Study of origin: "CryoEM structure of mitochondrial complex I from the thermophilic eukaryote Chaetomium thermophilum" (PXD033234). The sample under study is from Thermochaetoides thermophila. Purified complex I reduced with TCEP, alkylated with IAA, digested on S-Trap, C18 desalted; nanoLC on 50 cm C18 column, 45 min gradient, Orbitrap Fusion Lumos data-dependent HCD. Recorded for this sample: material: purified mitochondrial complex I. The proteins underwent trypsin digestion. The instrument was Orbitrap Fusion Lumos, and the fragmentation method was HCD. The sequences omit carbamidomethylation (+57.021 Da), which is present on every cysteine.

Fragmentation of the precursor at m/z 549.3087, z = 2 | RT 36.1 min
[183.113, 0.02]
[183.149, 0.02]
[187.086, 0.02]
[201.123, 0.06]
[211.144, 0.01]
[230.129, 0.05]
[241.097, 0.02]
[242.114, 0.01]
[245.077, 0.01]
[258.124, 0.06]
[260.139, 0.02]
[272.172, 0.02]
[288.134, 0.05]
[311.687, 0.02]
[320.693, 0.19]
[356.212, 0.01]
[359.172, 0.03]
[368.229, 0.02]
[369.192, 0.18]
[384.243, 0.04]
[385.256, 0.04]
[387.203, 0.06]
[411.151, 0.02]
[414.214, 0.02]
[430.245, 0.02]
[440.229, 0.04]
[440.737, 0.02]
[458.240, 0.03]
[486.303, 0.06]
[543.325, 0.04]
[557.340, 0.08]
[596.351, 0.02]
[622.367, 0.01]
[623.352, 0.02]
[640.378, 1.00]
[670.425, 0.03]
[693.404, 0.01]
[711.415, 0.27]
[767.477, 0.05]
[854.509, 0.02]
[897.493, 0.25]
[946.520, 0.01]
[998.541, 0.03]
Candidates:
1. VTWAPGTPLR (very strong)
Modified residues: none
Elemental formula: C51H80N14O13
Bonds covered: 7 of 9
Neutral mass: 1096.603 Da
Matched peaks:
ion	m/z
y3	385.256
y4	486.303
y5	543.325
y6	640.378
y6++	320.693
y7	711.415
y7++	356.212
y8	897.493
y9	998.541
b2	201.123
b3	387.203
b4	458.240
y3-NH3	368.229
y6-H2O	622.367
y6-NH3	623.352
y6-H2O++	311.687
y7-H2O	693.404
y8-NH3++	440.737
b2-H2O	183.113
b3-H2O	369.192
b4-H2O	440.229
a4	430.245
internal-PL-CO	183.149
internal-PL	211.144
internal-WA-CO	230.129
internal-WA	258.124
internal-TW-CO	260.139
internal-TW	288.134
internal-TWA	359.172
Looks chimeric with: EDSPLATLPR (2+), giving b2 245.077, y2 272.172, y5 557.340, y6 670.425, y7 767.477, y8 854.509